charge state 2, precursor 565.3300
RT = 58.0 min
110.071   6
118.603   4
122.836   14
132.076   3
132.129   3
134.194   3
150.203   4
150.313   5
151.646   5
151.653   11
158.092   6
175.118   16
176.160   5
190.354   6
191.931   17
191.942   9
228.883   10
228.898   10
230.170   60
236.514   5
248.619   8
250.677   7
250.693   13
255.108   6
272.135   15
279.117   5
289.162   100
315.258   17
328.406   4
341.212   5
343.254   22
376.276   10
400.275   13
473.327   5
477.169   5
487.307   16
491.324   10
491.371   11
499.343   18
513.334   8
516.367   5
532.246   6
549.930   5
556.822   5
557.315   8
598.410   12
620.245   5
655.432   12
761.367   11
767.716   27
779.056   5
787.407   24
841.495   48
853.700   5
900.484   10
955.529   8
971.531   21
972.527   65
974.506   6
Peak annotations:
m/z 175.118: y1
m/z 289.162: y2
m/z 532.246: y5
m/z 787.407: y8
m/z 343.254: b1
m/z 400.275: b2
m/z 499.343: b3
m/z 598.410: b4
m/z 655.432: b5
m/z 841.495: b7
m/z 158.092: y1-NH3
m/z 272.135: y2-NH3
m/z 315.258: a1
m/z 230.170: cleaved tag
Interpretation: [+229.1629]-IGVVGADNR
Confidence: 99%
Runners-up: none close
PTMs: a TMT 6/10/11-plex tag on the N-terminus
Precursor error: +0.0 ppm
Explained intensity: 47%
Bonds covered: 7 of 8
Precursor neutral mass: 1128.645 Da
Stretches of unproven order: A6-D7

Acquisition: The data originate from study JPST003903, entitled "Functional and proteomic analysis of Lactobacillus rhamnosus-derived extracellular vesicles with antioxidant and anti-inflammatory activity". This sample is of Lacticaseibacillus rhamnosus origin. The sample: strain: BS-Pro-8 (KCTC 15876BP); material: bacterial vesicles (extracellular vesicles and cell-derived vesicles, pooled); method: TMT 6-plex, nano-LC C18, Orbitrap Exploris 480; tmt channels: extracellular vesicles and cell-derived vesicles. The protease here was trypsin. Note that fragmentation was by HCD.